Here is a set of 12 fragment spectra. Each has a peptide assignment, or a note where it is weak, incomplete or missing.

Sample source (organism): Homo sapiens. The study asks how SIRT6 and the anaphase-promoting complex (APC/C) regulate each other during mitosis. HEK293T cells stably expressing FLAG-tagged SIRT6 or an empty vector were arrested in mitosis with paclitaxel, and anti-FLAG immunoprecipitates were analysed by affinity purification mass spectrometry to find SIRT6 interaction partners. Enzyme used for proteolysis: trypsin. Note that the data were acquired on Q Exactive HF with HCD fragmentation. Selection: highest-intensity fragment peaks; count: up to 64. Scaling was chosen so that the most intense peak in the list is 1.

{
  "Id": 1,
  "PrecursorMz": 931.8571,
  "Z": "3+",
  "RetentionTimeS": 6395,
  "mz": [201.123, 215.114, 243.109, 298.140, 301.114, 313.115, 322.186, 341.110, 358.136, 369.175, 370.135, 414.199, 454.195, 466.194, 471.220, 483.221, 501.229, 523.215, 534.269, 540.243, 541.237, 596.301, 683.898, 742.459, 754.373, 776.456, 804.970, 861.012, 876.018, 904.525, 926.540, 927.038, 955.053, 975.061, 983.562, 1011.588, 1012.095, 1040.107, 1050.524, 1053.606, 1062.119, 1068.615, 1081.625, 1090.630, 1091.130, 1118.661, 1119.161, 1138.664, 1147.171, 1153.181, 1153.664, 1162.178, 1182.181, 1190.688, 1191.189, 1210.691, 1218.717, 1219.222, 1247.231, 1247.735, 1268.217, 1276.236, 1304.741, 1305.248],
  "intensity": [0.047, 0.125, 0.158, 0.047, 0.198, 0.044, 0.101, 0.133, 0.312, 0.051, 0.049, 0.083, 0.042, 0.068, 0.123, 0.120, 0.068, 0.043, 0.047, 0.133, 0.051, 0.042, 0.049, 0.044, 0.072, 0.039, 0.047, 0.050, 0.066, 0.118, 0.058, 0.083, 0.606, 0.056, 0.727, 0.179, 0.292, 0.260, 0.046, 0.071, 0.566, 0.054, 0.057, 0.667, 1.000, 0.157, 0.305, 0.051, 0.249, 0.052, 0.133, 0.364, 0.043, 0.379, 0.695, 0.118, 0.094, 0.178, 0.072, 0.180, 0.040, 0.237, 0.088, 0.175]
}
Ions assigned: 1091.130: y20 2+ M+1; 983.562: y18 2+; 1191.189: y22 2+ M+1; 1090.630: y20 2+; 955.053: y17 2+; 1190.688: y22 2+; 1040.107: y19 2+; 1147.171: y21 2+; 301.114: b3; 1247.735: y23 2+ M+1; 1305.248: y24 2+ M+1; 483.221: b5-H2O; 904.525: y16 2+; 1210.691: y11; 1304.741: y24 2+; 414.199: b4; 1247.231: y23 2+; 501.229: b5; 1081.625: y20-H2O 2+; 1138.664: y21-NH3 2+; 861.012: y15 2+; 683.898: y12 2+; 742.459: y6; 1182.181: y22-NH3 2+; 596.301: b6-H2O
Call: NADLSITLGTSLQIRPSGNLPLATK(cam)R
Match probability: 65%
Runners-up: none found

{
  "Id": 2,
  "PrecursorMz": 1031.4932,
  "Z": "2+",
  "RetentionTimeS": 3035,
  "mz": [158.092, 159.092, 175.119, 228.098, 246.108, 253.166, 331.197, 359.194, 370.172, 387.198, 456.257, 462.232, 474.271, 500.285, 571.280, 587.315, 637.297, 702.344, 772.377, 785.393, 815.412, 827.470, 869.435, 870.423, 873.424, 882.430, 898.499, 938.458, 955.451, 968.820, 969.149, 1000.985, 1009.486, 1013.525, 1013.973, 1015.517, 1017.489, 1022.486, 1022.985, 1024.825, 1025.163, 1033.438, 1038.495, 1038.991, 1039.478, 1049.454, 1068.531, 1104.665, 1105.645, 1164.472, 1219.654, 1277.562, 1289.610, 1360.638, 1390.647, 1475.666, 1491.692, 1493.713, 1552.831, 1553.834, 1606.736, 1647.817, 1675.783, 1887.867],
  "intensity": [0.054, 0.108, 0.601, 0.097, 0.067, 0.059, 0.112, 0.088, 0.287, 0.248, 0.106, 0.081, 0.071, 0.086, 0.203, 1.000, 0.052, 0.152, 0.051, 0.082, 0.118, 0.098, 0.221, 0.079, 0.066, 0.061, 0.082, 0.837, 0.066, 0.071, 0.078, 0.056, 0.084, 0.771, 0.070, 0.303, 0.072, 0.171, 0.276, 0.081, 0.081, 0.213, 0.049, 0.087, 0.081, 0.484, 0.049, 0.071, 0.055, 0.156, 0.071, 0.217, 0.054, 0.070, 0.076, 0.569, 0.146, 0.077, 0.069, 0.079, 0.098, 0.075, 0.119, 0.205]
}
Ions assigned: 587.315: y5; 938.458: y15 2+; 1013.525: b9; 175.119: y1; 1475.666: b12; 1049.454: y8; 370.172: y3-NH3; 1022.985: precursor-NH3 2+; 387.198: y3; 1277.562: y10; 1887.867: b16; 571.280: b5; 1022.486: precursor-H2O 2+; 1164.472: y9; 702.344: y6; 1491.692: y12; 1675.783: b14; 159.092: Imm-W; 456.257: b4; 1606.736: y13; 500.285: y4; 898.499: b8; 1390.647: y11; 1360.638: b11; 158.092: y1-NH3
Call: GELRDTILDW(diox)EDSLPDR
Match probability: 90%
Runners-up: none found
Molecular formula: C87H136N24O34; Theoretical neutral mass: 2060.9651 Da; Matched intensity: 68%; Order not shown by the fragments: G1-E2, L3-R4, W10-E11, P15-D16

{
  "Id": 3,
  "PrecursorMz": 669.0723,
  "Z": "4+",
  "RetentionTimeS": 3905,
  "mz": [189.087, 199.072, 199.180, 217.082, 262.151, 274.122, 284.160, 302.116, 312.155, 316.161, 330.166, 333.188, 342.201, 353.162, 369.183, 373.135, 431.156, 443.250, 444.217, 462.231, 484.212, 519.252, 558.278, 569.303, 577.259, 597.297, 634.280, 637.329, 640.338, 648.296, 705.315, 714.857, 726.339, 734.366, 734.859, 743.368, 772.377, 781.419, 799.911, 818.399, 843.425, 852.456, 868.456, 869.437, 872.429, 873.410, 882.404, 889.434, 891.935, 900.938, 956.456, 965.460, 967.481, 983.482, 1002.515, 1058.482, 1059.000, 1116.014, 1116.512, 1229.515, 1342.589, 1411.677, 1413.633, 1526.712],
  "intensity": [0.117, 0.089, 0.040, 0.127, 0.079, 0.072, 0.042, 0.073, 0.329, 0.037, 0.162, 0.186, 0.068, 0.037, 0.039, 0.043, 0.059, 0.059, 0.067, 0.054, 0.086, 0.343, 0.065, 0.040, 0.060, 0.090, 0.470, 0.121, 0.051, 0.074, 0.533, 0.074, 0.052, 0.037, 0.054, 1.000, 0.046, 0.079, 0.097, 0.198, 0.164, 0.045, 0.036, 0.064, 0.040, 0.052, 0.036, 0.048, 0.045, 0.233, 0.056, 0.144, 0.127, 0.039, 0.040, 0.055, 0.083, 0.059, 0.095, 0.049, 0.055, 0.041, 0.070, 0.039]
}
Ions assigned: 743.368: y13 2+; 705.315: y6; 634.280: y5; 312.155: b3-H2O; 900.938: y16 2+; 818.399: y7; 333.188: y3; 843.425: y15 2+; 330.166: b3; 965.460: y17 2+; 217.082: b2; 637.329: y11 2+; 189.087: a2; 799.911: y14 2+; 1116.512: y19 2+ M+1; 597.297: internal PDRDL; 199.072: b2-H2O; 484.212: internal PDRD; 262.151: y2; 302.116: internal DW; 342.201: internal ILD; 444.217: y4-H2O; 558.278: b5; 431.156: internal DWE; 443.250: b4; 1116.014: y19 2+; 956.456: y17-H2O 2+; 734.859: y13-NH3 2+; 462.231: y4; 726.339: b6-H2O; 889.434: y8; 891.935: y16-H2O 2+; 373.135: internal AD(cam)E; 1002.515: y9; 353.162: y6 2+; 734.366: y13-H2O 2+; 316.161: y3-NH3
Call: DTILDWEDSLPDRDLALAD(cam)EASR
Match probability: 45%
Runners-up: DTILDWEDSLPDRDLALADE(cam)ASR (25%)
The peaks do not settle the modification site.

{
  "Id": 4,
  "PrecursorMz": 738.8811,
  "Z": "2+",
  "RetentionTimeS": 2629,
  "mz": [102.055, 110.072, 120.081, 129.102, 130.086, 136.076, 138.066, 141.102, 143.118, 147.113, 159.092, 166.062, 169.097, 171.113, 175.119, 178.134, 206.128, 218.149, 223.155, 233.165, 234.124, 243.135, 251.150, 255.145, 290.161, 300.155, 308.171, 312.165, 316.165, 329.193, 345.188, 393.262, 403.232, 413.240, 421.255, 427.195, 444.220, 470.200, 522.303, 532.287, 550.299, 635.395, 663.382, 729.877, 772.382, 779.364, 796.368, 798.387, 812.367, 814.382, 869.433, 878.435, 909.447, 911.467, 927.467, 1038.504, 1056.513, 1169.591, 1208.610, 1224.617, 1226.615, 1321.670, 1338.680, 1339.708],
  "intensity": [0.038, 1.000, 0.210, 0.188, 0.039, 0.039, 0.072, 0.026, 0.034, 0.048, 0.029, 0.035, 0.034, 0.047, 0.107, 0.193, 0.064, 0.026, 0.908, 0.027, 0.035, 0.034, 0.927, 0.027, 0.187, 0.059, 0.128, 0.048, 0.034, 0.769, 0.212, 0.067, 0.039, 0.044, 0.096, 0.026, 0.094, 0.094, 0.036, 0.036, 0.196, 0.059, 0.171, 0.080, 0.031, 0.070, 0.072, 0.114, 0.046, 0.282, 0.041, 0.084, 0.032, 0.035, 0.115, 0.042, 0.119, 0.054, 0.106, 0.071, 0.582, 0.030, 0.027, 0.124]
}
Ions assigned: 110.072: Imm-H; 251.150: b2; 223.155: a2; 329.193: y3; 1226.615: y11; 814.382: y7; 550.299: b5; 290.161: b3-H2O; 663.382: b6; 308.171: b3; 1339.708: y12; 1056.513: y9; 927.467: y8; 175.119: y1; 1208.610: y11-H2O; 421.255: b4; 444.220: y4; 729.877: precursor-H2O 2+; 796.368: y7-H2O; 393.262: a4; 300.155: internal GLE; 1169.591: y10; 312.165: y3-NH3; 171.113: internal LG; 413.240: internal LGLE; 1038.504: y9-H2O; 102.055: Imm-E; 522.303: a5; 532.287: b5-H2O; 143.118: internal LG-CO; 169.097: internal PA; 243.135: internal LE; 159.092: Imm-W; 255.145: y2-NH3; 141.102: internal PA-CO; 427.195: y4-NH3
Call: HLGLEIPAW(ox)DGPR
Match probability: 60%
Runners-up: HLGLEIP(ox)AWDGPR (10%)
The peaks do not settle the modification site.

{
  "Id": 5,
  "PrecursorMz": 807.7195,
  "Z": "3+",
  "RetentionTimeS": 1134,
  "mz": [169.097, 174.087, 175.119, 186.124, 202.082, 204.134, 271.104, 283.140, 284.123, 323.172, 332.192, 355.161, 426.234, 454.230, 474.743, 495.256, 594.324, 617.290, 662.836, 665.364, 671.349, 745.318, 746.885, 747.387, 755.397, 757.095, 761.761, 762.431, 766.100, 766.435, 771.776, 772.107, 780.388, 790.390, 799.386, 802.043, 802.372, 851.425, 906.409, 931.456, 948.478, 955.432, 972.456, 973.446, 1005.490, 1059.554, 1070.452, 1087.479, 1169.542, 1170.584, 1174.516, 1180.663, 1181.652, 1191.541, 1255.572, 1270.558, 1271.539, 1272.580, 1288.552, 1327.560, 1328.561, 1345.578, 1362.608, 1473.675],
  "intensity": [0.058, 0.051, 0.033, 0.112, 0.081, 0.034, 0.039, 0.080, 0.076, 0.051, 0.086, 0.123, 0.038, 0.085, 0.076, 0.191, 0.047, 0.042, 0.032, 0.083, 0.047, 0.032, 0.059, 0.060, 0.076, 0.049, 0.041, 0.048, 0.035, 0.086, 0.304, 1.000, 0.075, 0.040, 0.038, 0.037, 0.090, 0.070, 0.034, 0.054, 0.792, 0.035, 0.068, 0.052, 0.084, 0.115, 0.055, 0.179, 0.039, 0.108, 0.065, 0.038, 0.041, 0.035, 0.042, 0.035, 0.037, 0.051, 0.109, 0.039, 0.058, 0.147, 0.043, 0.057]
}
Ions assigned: 948.478: y9; 495.256: y4; 1087.479: b10; 1345.578: b13; 355.161: internal PADA; 1059.554: y10-NH3; 186.124: internal GK; 1288.552: b12; 802.372: precursor-NH3 3+ M+1; 332.192: y3; 454.230: internal PADAV; 665.364: y6; 202.082: b2; 474.743: y9 2+; 284.123: internal PAD; 780.388: y7; 851.425: y8; 972.456: b9; 1174.516: b11; 169.097: internal PA; 1328.561: b13-NH3; 1473.675: b14; 1070.452: b10-NH3; 931.456: y9-NH3; 174.087: a2; 594.324: y5; 617.290: internal PADAVY; 1327.560: b13-H2O; 271.104: b3-H2O; 802.043: precursor-NH3 3+; 1271.539: b12-NH3; 955.432: b9-NH3
Call: NSSYVH(cam)GGLDSNGKPADAVYGQK
Match probability: 70%
Runners-up: none found

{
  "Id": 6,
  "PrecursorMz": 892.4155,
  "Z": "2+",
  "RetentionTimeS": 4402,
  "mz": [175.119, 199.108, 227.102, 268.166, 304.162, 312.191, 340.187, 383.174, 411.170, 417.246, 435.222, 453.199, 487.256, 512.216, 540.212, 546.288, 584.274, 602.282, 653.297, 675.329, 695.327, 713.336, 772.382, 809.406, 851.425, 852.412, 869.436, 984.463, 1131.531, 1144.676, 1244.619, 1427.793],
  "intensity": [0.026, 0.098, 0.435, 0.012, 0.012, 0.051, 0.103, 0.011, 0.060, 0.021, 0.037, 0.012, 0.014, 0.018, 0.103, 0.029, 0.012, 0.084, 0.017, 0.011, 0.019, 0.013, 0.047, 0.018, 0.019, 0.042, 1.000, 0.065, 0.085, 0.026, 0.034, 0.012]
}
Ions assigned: 869.436: y7; 227.102: internal PE; 540.212: b5; 340.187: internal LPE; 199.108: internal PE-CO; 1131.531: y9; 602.282: internal PEIFD; 984.463: y8; 411.170: b4; 772.382: y6; 852.412: y7-NH3; 435.222: y7 2+; 1244.619: y10; 546.288: y4; 175.119: y1; 417.246: y3; 695.327: internal PPEELE; 851.425: y7-H2O; 512.216: a5; 653.297: b6; 487.256: internal PEIF; 304.162: y2; 453.199: internal PPEE; 268.166: internal GLP; 675.329: y5; 383.174: a4
Call: C(pyrocam)GLPEIFDPPEELER
Match probability: 70%
Runners-up: none found

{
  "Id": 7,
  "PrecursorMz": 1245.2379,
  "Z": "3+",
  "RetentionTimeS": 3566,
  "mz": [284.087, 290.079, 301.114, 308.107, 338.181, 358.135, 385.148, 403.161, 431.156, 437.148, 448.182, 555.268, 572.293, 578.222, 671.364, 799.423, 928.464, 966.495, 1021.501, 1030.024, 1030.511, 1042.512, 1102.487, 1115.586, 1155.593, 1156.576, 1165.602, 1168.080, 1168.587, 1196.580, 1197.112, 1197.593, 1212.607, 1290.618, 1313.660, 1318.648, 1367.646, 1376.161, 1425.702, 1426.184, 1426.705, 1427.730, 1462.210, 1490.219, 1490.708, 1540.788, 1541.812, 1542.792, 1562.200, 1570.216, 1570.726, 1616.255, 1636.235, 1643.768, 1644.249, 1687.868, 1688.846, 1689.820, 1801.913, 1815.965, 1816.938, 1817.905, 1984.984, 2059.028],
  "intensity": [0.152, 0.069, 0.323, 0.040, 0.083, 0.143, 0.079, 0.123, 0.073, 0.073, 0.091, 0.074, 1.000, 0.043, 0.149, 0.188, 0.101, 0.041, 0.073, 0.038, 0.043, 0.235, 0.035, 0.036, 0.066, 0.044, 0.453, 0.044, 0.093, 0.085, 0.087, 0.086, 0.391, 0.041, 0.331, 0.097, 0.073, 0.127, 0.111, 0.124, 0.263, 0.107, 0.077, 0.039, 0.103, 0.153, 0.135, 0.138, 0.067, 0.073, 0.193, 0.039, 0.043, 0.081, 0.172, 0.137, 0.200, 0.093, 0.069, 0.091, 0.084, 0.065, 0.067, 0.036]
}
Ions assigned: 572.293: y4; 1212.607: y10; 1313.660: y11; 301.114: b3; 1042.512: y8; 1570.726: y25 2+ M+1; 799.423: y6; 1540.788: y13; 284.087: b3-NH3; 671.364: y5; 1687.868: y14; 1376.161: y22 2+; 1425.702: y23 2+; 928.464: y7; 1318.648: y21 2+; 1168.587: y19 2+ M+1; 448.182: b4; 1815.965: y15; 338.181: y2; 1643.768: y26 2+; 555.268: y4-NH3; 437.148: internal FC(cam)E; 1570.216: y25 2+; 431.156: b4-NH3; 1367.646: y22-NH3 2+; 1021.501: y17-NH3 2+; 290.079: internal C(cam)E; 1155.593: y9; 1168.080: y19 2+; 578.222: b5-NH3; 308.107: internal FC(cam); 1490.219: y24 2+; 1030.024: y17 2+; 2059.028: y17
Call: GNEFFC(cam)EVDED(cam)YIQDKFNLTGLNEQVPHYR
Match probability: 40%
Runners-up: GNEFFC(cam)EVDE(cam)DYIQDKFNLTGLNEQVPHYR (35%)
The peaks do not settle the modification site.

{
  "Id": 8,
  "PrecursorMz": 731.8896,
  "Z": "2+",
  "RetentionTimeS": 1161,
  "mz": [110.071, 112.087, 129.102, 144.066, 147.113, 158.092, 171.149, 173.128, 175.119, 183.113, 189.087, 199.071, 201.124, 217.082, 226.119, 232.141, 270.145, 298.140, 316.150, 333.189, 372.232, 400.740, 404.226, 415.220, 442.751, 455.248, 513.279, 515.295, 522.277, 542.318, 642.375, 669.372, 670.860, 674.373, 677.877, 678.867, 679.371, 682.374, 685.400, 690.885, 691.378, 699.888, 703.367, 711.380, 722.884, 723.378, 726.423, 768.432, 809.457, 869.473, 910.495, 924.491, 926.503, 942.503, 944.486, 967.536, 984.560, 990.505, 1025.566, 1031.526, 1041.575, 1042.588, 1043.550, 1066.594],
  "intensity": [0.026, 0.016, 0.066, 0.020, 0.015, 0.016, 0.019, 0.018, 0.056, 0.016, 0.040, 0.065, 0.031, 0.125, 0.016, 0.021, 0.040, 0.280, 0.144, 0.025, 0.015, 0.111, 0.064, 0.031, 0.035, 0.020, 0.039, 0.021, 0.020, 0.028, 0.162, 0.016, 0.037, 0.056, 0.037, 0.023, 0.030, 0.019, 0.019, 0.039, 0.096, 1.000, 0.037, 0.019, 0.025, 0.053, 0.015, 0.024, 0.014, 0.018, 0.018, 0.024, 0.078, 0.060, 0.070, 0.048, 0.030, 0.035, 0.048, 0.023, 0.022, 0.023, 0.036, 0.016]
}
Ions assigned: 298.140: b3-H2O; 316.150: b3; 217.082: b2; 199.071: b2-H2O; 404.226: y4; 175.119: y1; 674.373: y13 2+; 723.378: precursor-NH3 2+; 189.087: a2; 415.220: b4; 333.189: y3; 722.884: precursor-H2O 2+; 1031.526: y10-NH3; 232.141: y2; 515.295: y5-NH3; 685.400: y7-NH3; 112.087: Imm-R-NH3; 158.092: y1-NH3
Call: DTVVGTM(cam)GLKATGR
Match probability: 70%
Runners-up: none found

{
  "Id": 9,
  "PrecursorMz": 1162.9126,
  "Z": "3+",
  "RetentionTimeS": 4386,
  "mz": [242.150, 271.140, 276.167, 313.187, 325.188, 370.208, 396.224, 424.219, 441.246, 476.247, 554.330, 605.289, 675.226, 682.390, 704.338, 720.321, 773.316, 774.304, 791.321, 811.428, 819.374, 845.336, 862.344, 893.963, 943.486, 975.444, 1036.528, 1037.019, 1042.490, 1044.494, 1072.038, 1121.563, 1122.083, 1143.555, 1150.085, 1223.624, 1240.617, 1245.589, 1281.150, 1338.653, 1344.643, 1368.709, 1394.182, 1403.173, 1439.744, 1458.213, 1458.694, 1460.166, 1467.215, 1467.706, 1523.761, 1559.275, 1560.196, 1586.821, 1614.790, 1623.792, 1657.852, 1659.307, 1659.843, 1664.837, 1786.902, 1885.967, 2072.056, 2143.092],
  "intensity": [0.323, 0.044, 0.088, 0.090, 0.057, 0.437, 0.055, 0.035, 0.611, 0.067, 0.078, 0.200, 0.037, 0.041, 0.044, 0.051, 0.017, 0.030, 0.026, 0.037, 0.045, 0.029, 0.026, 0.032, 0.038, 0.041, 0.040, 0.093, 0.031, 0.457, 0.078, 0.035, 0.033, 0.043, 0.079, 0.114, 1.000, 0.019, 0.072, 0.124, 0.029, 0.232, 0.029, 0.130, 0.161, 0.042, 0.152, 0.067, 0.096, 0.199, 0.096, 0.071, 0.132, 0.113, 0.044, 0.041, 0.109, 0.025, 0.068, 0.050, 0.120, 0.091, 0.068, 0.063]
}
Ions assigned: 1240.617: y11; 441.246: b4; 1044.494: y9; 370.208: b3; 242.150: b2; 1368.709: y12; 605.289: y5; 1467.706: y26 2+ M+1; 1439.744: y13; 1458.694: y26-NH3 2+; 1403.173: y25 2+; 1338.653: y24 2+; 1786.902: y16; 1223.624: y22 2+; 1586.821: y14; 1657.852: y15; 1467.215: y26 2+; 1523.761: y27 2+; 1885.967: y17; 313.187: internal QAL; 276.167: y2; 1150.085: y21 2+; 554.330: b5; 1072.038: y19 2+; 1281.150: y23 2+; 1559.275: y28 2+; 2072.056: y18; 476.247: y4; 2143.092: y19; 325.188: internal VPQ; 720.321: y6; 819.374: y7; 1614.790: y29-NH3 2+; 271.140: internal AQA; 1143.555: y10; 1458.213: y26-H2O 2+; 682.390: b6; 1036.528: y18 2+; 943.486: y17 2+; 811.428: b7; 424.219: b4-NH3; 1121.563: y20 2+; 893.963: y16 2+; 1344.643: b12; 1394.182: y25-H2O 2+; 1245.589: b11
Call: (cam)-LAQALQEDDFGVAWVEAFAKPVPQVDEAETR
Match probability: 70%
Runners-up: none found

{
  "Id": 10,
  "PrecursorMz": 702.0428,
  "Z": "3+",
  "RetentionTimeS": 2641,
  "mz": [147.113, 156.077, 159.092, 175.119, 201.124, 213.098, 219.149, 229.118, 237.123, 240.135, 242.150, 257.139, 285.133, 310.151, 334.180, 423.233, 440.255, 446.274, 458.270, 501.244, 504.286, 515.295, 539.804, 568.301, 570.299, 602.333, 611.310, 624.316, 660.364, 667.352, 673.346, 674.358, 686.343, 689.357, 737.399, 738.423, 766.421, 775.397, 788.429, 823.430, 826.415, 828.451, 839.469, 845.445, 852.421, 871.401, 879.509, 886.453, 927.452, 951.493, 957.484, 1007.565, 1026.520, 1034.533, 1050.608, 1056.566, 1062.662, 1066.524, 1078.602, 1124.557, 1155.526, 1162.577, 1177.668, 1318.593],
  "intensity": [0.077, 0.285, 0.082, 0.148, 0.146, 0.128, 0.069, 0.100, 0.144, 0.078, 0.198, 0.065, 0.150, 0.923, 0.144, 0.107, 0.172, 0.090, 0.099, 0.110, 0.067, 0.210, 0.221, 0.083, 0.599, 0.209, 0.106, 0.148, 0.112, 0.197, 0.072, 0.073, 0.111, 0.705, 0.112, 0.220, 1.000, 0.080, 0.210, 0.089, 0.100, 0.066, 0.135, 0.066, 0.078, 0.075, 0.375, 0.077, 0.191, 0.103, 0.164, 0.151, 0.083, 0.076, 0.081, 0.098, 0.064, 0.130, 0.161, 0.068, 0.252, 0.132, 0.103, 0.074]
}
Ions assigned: 766.421: b6; 310.151: y3; 570.299: b4; 879.509: b7; 156.077: y1; 539.804: b9 2+; 738.423: a6; 242.150: internal IQ; 667.352: b5; 927.452: y9; 440.255: b7 2+; 1078.602: b9; 1007.565: b8; 201.124: internal VT; 334.180: b5 2+; 213.098: y2; 423.233: y4; 611.310: y6; 1177.668: b10; 1026.520: y10; 1050.608: a9; 504.286: b8 2+
Call: (cam)-RIQDPVLQAVTSQTSLPGH
Match probability: 65%
Runners-up: RIQD(cam)PVLQAVTSQTSLPGH (5%)
The peaks do not settle the modification site.

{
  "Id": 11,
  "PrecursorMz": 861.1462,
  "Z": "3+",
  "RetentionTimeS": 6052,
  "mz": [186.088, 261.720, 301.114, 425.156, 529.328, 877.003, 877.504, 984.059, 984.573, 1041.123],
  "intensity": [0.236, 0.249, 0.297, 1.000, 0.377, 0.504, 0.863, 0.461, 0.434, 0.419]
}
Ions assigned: 877.504: y17 2+; 984.573: y19 2+; 1041.123: y20 2+; 529.328: y5; 301.114: b3; 186.088: b2
Call: NADLSITLGTSLQIRPSGN(deam)LPLATK
Match probability: 70%
Runners-up: NADLSITLGTSLQ(deam)IRPSGNLPLATK (15%)
The peaks do not settle the modification site.

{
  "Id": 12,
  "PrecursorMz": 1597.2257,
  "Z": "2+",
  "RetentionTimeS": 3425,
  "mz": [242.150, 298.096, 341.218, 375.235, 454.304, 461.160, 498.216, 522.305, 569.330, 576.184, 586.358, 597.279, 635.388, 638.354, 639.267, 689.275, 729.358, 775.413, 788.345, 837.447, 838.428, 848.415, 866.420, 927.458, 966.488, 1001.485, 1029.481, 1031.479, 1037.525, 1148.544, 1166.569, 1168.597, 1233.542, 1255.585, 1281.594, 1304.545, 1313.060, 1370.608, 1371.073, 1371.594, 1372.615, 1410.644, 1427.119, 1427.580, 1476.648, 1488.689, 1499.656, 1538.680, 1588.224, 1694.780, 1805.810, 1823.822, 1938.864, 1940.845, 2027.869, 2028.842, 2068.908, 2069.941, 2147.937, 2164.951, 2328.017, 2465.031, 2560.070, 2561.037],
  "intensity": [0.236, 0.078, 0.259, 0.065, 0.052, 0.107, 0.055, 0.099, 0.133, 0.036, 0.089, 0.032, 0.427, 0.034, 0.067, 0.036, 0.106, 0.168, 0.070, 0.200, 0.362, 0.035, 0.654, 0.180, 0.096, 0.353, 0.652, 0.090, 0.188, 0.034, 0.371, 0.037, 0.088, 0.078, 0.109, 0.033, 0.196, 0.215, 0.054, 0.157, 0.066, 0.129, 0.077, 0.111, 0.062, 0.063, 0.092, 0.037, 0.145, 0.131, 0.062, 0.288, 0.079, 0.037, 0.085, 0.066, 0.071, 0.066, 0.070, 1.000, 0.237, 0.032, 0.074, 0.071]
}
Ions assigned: 2164.951: y19; 866.420: b7; 1029.481: b8; 635.388: y5; 1166.569: y10; 838.428: a7; 1001.485: a8; 1823.822: y16; 341.218: b3; 2328.017: y20; 242.150: b2; 1370.608: b11; 837.447: y7; 1313.060: y22 2+; 1037.525: y9; 1588.224: precursor-H2O 2+; 569.330: b5; 1694.780: y15; 1410.644: y12; 1281.594: y11; 461.160: internal C(cam)HY; 729.358: b6; 522.305: y4; 966.488: y8; 1499.656: b12; 2027.869: b17; 1938.864: y17; 298.096: internal C(cam)H; 1255.585: b10; 1427.119: y24 2+; 2147.937: y19-NH3; 375.235: y3; 1805.810: y16-H2O; 1476.648: y25 2+; 454.304: b4; 1538.680: y13; 576.184: internal DC(cam)HY; 848.415: b7-H2O; 1304.545: y22-NH3 2+
Call: (cam)-ALVLDC(cam)HYPEDEVGQEDEAESDIFSIR
Match probability: 70%
Runners-up: none found